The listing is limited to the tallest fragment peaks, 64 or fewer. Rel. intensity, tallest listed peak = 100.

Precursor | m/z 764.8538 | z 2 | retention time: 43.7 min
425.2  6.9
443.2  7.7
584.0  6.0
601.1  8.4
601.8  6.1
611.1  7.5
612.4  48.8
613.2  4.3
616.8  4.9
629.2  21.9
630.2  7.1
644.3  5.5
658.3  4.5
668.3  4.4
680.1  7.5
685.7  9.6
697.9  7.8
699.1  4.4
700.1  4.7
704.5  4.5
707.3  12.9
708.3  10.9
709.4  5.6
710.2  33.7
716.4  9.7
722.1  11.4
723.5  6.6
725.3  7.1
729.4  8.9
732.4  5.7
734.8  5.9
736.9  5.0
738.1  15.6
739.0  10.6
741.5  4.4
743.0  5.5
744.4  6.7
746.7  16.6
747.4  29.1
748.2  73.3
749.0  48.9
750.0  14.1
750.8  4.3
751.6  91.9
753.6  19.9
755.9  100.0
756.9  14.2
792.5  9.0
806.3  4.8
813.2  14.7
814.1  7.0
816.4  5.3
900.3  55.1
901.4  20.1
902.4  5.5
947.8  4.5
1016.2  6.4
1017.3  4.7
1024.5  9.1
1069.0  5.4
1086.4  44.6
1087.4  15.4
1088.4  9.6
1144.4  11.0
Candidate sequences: {"GTFHWSGNEQMTK(+6)": "confident, 99%"}
Mods: a heavy SILAC label on K13; Molecular formula: C60[13C]6H95N19O21S; Calculated mass: 1527.6872 Da; Backbone bonds with an ion: 6 of 12; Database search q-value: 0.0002
Ions assigned: 443.2 = b4+, 601.1 = a5+, 611.1 = b5-H2O+, 612.4 = y10++, 629.2 = b5+, 630.2 = b5+ iso1, 685.7 = y11++, 755.9 = prec-H2O++, 813.2 = y7+, 814.1 = y7+ iso1, 900.3 = y8+, 901.4 = y8+ iso1, 1086.4 = y9+, 1087.4 = y9+ iso1, 1144.4 = b10+

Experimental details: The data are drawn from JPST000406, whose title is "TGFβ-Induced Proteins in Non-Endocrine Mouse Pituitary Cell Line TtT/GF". This one is from Mus musculus. TtT/GF cells SILAC-labelled (light Arg/Lys vs 13C6 Arg/Lys); vehicle (light) mixed with TGFβ or SB431542 (heavy) samples; proteins fractionated into about 24 fractions; LC-MS/MS on LTQ Orbitrap. Proteins were proteolysed with trypsin. The measurements were made on LTQ Orbitrap. Low-resolution MS/MS; allow 0.5 m/z on fragment masses.